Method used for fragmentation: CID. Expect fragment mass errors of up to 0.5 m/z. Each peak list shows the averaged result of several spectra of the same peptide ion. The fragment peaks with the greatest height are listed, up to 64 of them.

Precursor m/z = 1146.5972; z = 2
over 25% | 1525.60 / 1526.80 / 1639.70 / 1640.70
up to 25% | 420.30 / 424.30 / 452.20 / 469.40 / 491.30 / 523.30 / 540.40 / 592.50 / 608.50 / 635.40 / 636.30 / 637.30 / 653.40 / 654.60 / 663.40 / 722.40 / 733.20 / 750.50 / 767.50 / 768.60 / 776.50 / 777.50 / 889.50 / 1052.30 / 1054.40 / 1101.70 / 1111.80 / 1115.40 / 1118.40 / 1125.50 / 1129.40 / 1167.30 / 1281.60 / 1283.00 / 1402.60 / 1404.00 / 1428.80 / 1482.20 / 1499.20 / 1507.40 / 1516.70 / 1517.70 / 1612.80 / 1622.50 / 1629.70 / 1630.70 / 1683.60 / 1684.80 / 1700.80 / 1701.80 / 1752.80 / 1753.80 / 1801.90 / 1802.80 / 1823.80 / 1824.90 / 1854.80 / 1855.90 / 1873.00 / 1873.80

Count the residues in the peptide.
22 residues long.

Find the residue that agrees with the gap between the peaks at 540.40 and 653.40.
Gap: 113.00 | Match: leucine or isoleucine (L/I) | Residue mass: 113.08

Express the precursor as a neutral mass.
It comes to 2291.180 Da, via (m/z − 1.00728) × 2.

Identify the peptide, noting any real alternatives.
AINAVAINPFNDYLLATASADK
Est. probability: 99%

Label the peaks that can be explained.
420.30 [y4], 491.30 [y5], 592.50 [y6], 663.40 [y7], 776.50 [y8], 889.50 [y9], 1052.30 [y10], 1281.60 [y12], 1428.80 [y13], 1525.60 [y14], 1639.70 [y15], 1752.80 [y16], 1823.80 [y17], 1054.40 [y20^2], 469.40 [b5], 540.40 [b6], 653.40 [b7], 767.50 [b8], 1125.50 [b11], 1516.70 [b14], 1629.70 [b15], 1700.80 [b16], 1801.90 [b17], 1873.00 [b18], 452.20 [b5-17], 523.30 [b6-17], 635.40 [b7-18], 636.30 [b7-17], 750.50 [b8-17], 1612.80 [b15-17], 1854.80 [b18-18], 637.30 [b7-17 13C], 654.60 [b7 13C], 768.60 [b8 13C], 777.50 [y8 13C], 1517.70 [b14 13C], 1630.70 [b15 13C], 1640.70 [y15 13C], 1701.80 [b16 13C], 1753.80 [y16 13C], 1802.80 [b17 13C], 1824.90 [y17 13C], 1873.80 [b18 13C]

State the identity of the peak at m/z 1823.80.
The signal at m/z 1823.80 is annotated y17: the last 17 residues (AINPFNDYLLATASADK), charge 1+.

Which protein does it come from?
Histone acetyltransferase type B subunit 2 (mis16, O94244), residues 283 to 304.